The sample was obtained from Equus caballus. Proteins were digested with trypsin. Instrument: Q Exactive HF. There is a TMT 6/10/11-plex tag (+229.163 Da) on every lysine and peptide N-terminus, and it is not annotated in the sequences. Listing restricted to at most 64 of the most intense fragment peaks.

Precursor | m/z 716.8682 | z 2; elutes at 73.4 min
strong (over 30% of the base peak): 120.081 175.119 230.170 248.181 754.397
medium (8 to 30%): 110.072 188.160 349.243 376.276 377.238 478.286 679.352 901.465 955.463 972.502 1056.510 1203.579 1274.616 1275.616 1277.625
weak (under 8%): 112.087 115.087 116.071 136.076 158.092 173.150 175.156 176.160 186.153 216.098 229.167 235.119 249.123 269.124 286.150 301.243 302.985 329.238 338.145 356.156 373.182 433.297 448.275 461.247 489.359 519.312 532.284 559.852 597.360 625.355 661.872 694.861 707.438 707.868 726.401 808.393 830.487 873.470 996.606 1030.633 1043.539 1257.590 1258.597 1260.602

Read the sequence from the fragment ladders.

For precursor m/z 716.8682 and charge 2+: neutral mass 1431.722 Da.

y ions read from the C-terminal end; the starting point is water plus a proton (19.018):
y1 175.119: +156.101 = R
y ion 461.247: +286.128 = a stretch that the mass alone does not identify
y ion 532.284: +71.037 = A
y ion 679.352: +147.068 = F
y ion 808.393: +129.041 = E
y ion 955.463: +147.070 = F
y ion 1056.510: +101.047 = T
Last y -> MH+ (whole peptide): 376.22 = F with the terminal +229.16

b series (read from the N-terminus; start 1.007, a proton):
b1 377.238: +376.231 = F with the terminal +229.16
b2 478.286: +101.048 = T
b3 625.355: +147.069 = F
b4 754.397: +129.042 = E
b5 901.465: +147.068 = F
b6 972.502: +71.037 = A
b7 1043.539: +71.037 = A
Taking water and the last b ion from MH+ leaves 371.18 = a stretch that the mass alone does not identify

Given the precursor mass, the b ion at 1043.539 and the y ion at 175.119 break bonds that are 215.08 apart: possibly N + T, or Q + S

These steps get as far as FTFEFAA<gap 215.08>R, leaving the gaps open.

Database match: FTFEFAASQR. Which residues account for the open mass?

215.08 Da is SQ, whose residues add up to 215.091.
The whole peptide comes to 1431.735 Da, against 1431.722 measured.

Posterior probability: 99%
Assigned peaks:
  230.170 cleaved tag
  175.119 y1
  120.081 imm. F
  754.397 b4
  377.238 b1
  1056.510 y9
  901.465 b5
  972.502 b6
  349.243 a1
  679.352 y6
  478.286 b2
  955.463 y8
  1043.539 b7
  158.092 y1-NH3
  373.182 y3-NH3
  808.393 y7
  625.355 b3
  873.470 a5
  286.150 y2-NH3
  112.087 imm. R-NH3
  726.401 a4
  532.284 y5
  707.868 prec-H2O²⁺
  597.360 a3
  461.247 y4